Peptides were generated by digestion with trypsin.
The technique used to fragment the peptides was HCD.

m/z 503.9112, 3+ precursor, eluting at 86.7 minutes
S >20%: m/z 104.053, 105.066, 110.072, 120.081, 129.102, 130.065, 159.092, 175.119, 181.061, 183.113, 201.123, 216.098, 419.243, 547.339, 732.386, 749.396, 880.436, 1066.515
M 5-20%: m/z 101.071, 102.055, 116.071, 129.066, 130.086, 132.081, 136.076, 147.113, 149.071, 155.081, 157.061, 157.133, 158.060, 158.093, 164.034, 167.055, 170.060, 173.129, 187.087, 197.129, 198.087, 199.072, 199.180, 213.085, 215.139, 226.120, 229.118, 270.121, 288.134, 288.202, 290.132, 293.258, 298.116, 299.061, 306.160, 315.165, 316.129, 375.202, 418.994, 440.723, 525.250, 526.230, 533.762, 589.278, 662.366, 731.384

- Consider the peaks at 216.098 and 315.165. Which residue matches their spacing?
  The two peaks differ by 99.067; this matches valine (V), residue mass 99.068.

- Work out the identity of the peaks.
    101.071 immonium Q
  102.055 immonium E
  104.053 immonium M
  158.093 y1-NH3
  159.092 immonium W
  175.119 y1
  198.087 b2-H2O
  199.072 b2-NH3
  201.123 internal VE-CO
  216.098 b2
  229.118 internal VE
  288.134 internal EW-CO
  298.116 internal EW-H2O
  306.160 y2
  315.165 b3
  316.129 internal EW
  375.202 y6^2+
  419.243 y3
  440.723 y7^2+
  525.250 y8-NH3^2+
  533.762 y8^2+
  547.339 y4
  589.278 y9-H2O^2+
  662.366 y5
  731.384 y6-H2O
  749.396 y6
  880.436 y7
  1066.515 y8

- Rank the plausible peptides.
  SQVEWMSDKLMR
Reliability: very high

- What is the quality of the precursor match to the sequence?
  The m/z should be 503.9111 in theory, so the error is +0.1 ppm.